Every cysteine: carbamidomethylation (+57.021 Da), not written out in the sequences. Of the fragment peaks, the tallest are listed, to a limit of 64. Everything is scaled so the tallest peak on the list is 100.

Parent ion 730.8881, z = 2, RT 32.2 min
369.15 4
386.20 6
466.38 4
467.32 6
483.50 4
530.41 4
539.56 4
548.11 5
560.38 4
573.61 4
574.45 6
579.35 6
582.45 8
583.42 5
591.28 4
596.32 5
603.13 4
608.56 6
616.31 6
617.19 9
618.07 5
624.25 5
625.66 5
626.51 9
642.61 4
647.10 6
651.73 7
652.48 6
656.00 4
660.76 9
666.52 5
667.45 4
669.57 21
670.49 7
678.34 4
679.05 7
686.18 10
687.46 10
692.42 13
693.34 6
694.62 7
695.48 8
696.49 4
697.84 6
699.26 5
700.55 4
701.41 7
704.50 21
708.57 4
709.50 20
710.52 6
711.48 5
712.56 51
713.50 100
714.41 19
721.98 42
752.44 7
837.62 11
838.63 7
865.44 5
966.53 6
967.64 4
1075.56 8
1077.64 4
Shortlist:
1. QTRPILKEQSSSS (99%)
Formula: C60H105N19O23 | Calculated monoisotopic mass: 1459.7631 Da | Matched intensity: 28% | Cleavages seen: 5 of 12 | Source protein: Keratin, type I cytoskeletal 16 (KRT16, P08779) | Location: 454-466 | Species: Homo sapiens | Observed mass: 1459.762 Da | Cleavage: one end was not made by the enzyme
Assignments:
m/z 624.25: y6
m/z 752.44: y7
m/z 865.44: y8
m/z 1075.56: y10
m/z 386.20: b3
m/z 596.32: b5
m/z 709.50: b6
m/z 837.62: b7
m/z 966.53: b8
m/z 369.15: b3-NH3
m/z 466.38: b4-NH3
m/z 579.35: b5-NH3
m/z 692.42: b6-NH3
m/z 1077.64: b9-NH3
m/z 721.98: p-H2O++
m/z 693.34: b6-NH3 isotope
m/z 710.52: b6 isotope
m/z 838.63: b7 isotope
m/z 967.64: b8 isotope

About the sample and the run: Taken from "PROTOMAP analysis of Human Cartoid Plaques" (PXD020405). Source organism: Homo sapiens. Sample details: material: carotid atherosclerotic plaque tissue; clinical group: carotid atherosclerosis; method: SDS-PAGE in-gel tryptic digest, label-free LC-MS/MS; fraction: gel band 16. The protease used was trypsin. Note that fragmentation was by CID. Low-resolution MS/MS; allow 0.5 m/z on fragment masses.